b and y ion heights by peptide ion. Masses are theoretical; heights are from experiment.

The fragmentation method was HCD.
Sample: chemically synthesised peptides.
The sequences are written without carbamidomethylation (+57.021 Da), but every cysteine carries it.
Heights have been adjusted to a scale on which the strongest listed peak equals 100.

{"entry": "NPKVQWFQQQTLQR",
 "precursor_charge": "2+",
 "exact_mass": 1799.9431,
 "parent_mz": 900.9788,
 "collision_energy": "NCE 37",
 "peak_mz": [175.1190,212.1030,340.1979,416.2616,439.2664,517.3093,645.3679,773.4265,1048.5535,1234.6327,1362.6913,1461.7598],
 "rel": [36,16,33,12,33,15,16,15,63,80,100,65],
 "label": ["y1","b2","b3","y3","b4","y4","y5","y6","y8","y9","y10","y11"]}

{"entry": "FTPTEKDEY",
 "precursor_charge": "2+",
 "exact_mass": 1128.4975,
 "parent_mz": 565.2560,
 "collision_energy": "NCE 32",
 "peak_mz": [182.0812,249.1234,392.6716,426.1507,441.1980,491.7218,554.2457,683.2883,784.3359,881.3887,948.4309,982.4364],
 "rel": [14,25,1,1,100,3,19,20,37,61,1,2],
 "label": ["y1","b2","y6(2+)","y3","y7(2+)","y8(2+)","y4","y5","y6","y7","b8","y8"]}

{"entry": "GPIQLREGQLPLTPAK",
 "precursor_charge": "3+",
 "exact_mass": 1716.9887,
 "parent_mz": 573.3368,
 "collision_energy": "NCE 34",
 "peak_mz": [147.1128,155.0815,218.1499,268.1656,313.6972,315.2027,396.2242,397.7296,416.2504,426.2403,490.2696,509.3082,527.3006,529.3344,546.8116,595.3380,605.3511,626.3872,661.8932,665.4093,702.4039,725.9225,739.4713,782.4645,794.4519,830.9908,851.4734,867.5298,924.5513,979.5320,1053.5939,1092.6160],
 "rel": [19,52,9,12,24,100,4,2,24,4,7,2,1,7,3,2,8,66,22,4,1,48,6,37,3,1,7,1,2,31,1,12],
 "label": ["y1","b2","y2","b3","y6(2+)","y3","b4","b7(2+)","y4","b8(2+)","b9(2+)","b5","y10(2+)","y5","b10(2+)","b11(2+)","y11(2+)","y6","y12(2+)","b6","b13(2+)","y13(2+)","y7","y14(2+)","b7","y15(2+)","b8","y8","y9","b9","y10","b10"]}

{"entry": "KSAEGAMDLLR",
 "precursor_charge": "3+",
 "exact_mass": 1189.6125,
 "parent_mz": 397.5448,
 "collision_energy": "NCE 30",
 "peak_mz": [175.1190,201.1472,216.1343,287.1714,288.2030,324.1809,401.2871,416.2140,473.2354,516.3140,544.2725,647.3545,675.3130,718.3916,775.4131,790.3400],
 "rel": [25,2,2,4,29,2,49,2,20,100,47,29,3,2,1,7],
 "label": ["y1","y3(2+)","b2","b3","y2","y5(2+)","y3","b4","b5","y4","b6","y5","b7","y6","y7","b8"]}

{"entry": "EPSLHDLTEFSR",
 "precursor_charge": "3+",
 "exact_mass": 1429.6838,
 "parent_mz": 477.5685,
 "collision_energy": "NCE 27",
 "peak_mz": [175.1190,205.1133,262.1510,282.6425,320.1585,409.2194,502.7434,538.2620,559.2855,585.2773,602.8015,639.3097,651.3279,752.3937,867.4207,1004.4796],
 "rel": [11,8,29,1,6,100,21,91,6,1,21,38,3,4,6,8],
 "label": ["y1","y3(2+)","y2","b5(2+)","y5(2+)","y3","y8(2+)","y4","y9(2+)","b10(2+)","y10(2+)","y5","y11(2+)","y6","y7","y8"]}

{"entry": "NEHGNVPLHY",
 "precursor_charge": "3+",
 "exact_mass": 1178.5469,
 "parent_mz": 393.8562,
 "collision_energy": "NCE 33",
 "peak_mz": [182.0812,244.0928,265.1421,276.6117,319.1401,326.1459,381.1517,432.2242,438.1732,529.2769,552.2161,628.3453,651.2845,799.4097],
 "rel": [7,1,18,2,100,1,11,19,15,43,37,1,3,1],
 "label": ["y1","b2","y4(2+)","b5(2+)","y2","b6(2+)","b3","y3","b4","y4","b5","y5","b6","y7"]}

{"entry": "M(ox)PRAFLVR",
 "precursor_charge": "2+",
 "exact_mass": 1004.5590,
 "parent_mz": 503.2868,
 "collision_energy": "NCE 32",
 "peak_mz": [175.1190,245.0954,274.1874,310.1547,366.6967,381.2427,387.2714,429.7690,472.2337,534.3398,605.3770,619.3021,732.3862,761.4781,831.4545],
 "rel": [100,3,7,3,3,7,7,20,3,11,33,13,32,2,25],
 "label": ["y1","b2","y2","b5(2+)","b6(2+)","y6(2+)","y3","y7(2+)","b4","y4","y5","b5","b6","y6","b7"]}

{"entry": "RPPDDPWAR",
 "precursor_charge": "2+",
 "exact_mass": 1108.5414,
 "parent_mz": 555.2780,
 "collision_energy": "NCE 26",
 "peak_mz": [175.1190,254.1611,466.2408,468.2221,477.2274,529.2881,581.2678,644.3151,678.3206,856.3948,864.3999,935.4370,953.4476],
 "rel": [5,2,10,1,3,100,95,8,1,2,2,4,8],
 "label": ["y1","b2","b4","b8(2+)","y8(2+)","y4","b5","y5","b6","y7","b7","b8","y8"]}

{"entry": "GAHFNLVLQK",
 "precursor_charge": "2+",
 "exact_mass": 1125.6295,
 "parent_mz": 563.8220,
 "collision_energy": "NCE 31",
 "peak_mz": [129.0659,147.1128,266.1248,275.1714,320.6637,370.1979,388.2554,413.1932,426.7400,487.3239,499.7927,527.2361,535.3113,600.4079,640.3202,714.4509,739.3886,852.4727,861.5193,980.5312,998.5782],
 "rel": [6,44,63,24,3,7,35,14,4,9,100,13,8,6,100,24,50,27,41,9,4],
 "label": ["b2","y1","b3","y2","b6(2+)","b7(2+)","y3","b4","b8(2+)","y4","y8(2+)","b5","y9(2+)","y5","b6","y6","b7","b8","y7","b9","y8"]}

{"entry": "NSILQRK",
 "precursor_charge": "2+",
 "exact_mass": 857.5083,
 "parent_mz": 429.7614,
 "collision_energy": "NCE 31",
 "peak_mz": [147.1128,202.0822,272.6819,303.2139,315.1663,329.2239,372.7400,431.2725,544.3566,657.4406,712.4100,744.4727],
 "rel": [4,34,5,5,16,13,29,30,100,46,2,15],
 "label": ["y1","b2","y4(2+)","y2","b3","y5(2+)","y6(2+)","y3","y4","y5","b6","y6"]}